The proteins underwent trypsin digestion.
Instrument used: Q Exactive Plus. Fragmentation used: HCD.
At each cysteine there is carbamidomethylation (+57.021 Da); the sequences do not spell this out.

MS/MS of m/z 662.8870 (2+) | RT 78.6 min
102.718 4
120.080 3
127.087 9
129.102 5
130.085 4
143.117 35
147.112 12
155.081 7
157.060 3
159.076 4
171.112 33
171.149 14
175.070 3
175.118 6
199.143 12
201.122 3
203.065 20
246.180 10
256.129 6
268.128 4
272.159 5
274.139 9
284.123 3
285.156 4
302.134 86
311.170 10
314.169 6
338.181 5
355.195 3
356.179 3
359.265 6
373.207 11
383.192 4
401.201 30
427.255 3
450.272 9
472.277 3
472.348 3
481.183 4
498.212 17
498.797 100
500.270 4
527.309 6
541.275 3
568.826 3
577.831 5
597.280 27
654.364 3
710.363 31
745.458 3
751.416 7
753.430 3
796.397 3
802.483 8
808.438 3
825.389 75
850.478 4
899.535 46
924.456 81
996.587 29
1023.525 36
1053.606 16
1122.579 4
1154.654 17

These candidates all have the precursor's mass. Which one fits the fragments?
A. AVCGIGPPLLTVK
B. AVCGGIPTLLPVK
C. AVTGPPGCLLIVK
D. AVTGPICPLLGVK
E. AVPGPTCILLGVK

Answer: C, AVTGPPGCLLIVK.

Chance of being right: 0.99
What each peak is: 129.102 y1-H2O, 130.085 y1-NH3, 143.117 a2, 147.112 y1, 171.112 b2, 246.180 y2, 256.129 TGP internal, 272.159 b3, 311.170 b4-H2O, 355.195 VTGP internal, 359.265 y3, 450.272 y8²⁺, 472.348 y4, 498.797 y9²⁺, 527.309 y10²⁺, 541.275 PGCLL internal, 568.826 y11-H2O²⁺, 577.831 y11²⁺, 654.364 PGCLLI internal, 745.458 y6, 802.483 y7, 899.535 y8, 996.587 y9, 1053.606 y10, 1154.654 y11
Looks chimeric with: SDVVVDIVCYR (2+, m/z 662.83): 175.118 y1, 203.065 b2, 302.134 b3, 338.181 y2, 401.201 b4, 498.212 y3, 500.270 b5, 597.280 y4, 710.363 y5, 825.389 y6, 924.456 y7, 1023.525 y8